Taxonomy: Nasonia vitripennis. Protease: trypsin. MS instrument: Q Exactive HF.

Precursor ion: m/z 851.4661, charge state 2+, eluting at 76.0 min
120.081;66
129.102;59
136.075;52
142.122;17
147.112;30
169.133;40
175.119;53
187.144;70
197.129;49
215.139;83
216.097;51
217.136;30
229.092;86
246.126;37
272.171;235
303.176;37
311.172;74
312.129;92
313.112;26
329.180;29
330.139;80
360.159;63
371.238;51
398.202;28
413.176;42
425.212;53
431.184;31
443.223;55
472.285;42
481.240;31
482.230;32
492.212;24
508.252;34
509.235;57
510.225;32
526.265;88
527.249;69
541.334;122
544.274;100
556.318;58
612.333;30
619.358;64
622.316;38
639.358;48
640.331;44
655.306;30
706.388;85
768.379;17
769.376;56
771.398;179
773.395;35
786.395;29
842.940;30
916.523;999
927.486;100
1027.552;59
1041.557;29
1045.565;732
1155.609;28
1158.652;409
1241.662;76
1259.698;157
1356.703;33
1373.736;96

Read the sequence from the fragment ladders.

The precursor, m/z 851.4661 with charge state 2+, has neutral mass 1700.918 Da.

In the y series, reading runs from the C-terminus and begins at water plus a proton (19.018):
y1 175.119: +156.101 = R
y2 272.171: +97.052 = P
y3 371.238: +99.067 = V
y4 472.285: +101.047 = T
y5 619.358: +147.073 = F
y6 706.388: +87.030 = S
y8 916.523: +210.135 = a gap that fits L/I + P (order open)
y9 1045.565: +129.042 = E
y10 1158.652: +113.087 = L/I
y11 1259.698: +101.046 = T
y12 1373.736: +114.038 = N
MH+ exceeds the last y ion by 328.19, corresponding to a stretch that the mass alone does not identify

Reading the b ions from the N-terminus, with a proton (1.007) as the start:
b2 215.139: +214.132 = a gap that fits L/I + T (order open)
b3 329.180: +114.041 = N
b4 443.223: +114.043 = N
b5 544.274: +101.051 = T
b7 786.395: +242.121 = a gap that fits E + L/I, or K + N, or N + Q (order open)

The steps fix <214.132>NNTLE<210.135>SFTVPR, where a mass stands for residues that they leave open. L = Leu or Ile.

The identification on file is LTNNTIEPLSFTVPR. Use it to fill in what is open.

- LT: calculated 214.132, observed 214.132
- PL: calculated 210.137, observed 210.135
Peptide mass: 1700.910 Da (calculated).

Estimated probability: 99%
Peak identities: {"y1 +R": 175.119, "y2 +P": 272.171, "y3 +V": 371.238, "y4 +T": 472.285, "y5 +F": 619.358, "y6 +S": 706.388, "y8 +PL": 916.523, "y9 +E": 1045.565, "y10 +I": 1158.652, "y11 +T": 1259.698, "y12 +N": 1373.736, "b2 +LT": 215.139, "b3 +N": 329.180, "b4 +N": 443.223, "b5 +T": 544.274, "b7 +IE": 786.395, "y9-H2O": 1027.552, "y12-NH3": 1356.703, "b2-H2O": 197.129, "b3-H2O": 311.172, "b4-H2O": 425.212, "b5-H2O": 526.265, "b5-NH3": 527.249, "b6-NH3": 640.331, "b7-H2O": 768.379, "b7-NH3": 769.376, "a2": 187.144, "prec-NH3++": 842.940, "internal TN": 216.097, "internal NN": 229.092, "internal TNN-H2O": 312.129, "internal TNN": 330.139, "imm. F": 120.081}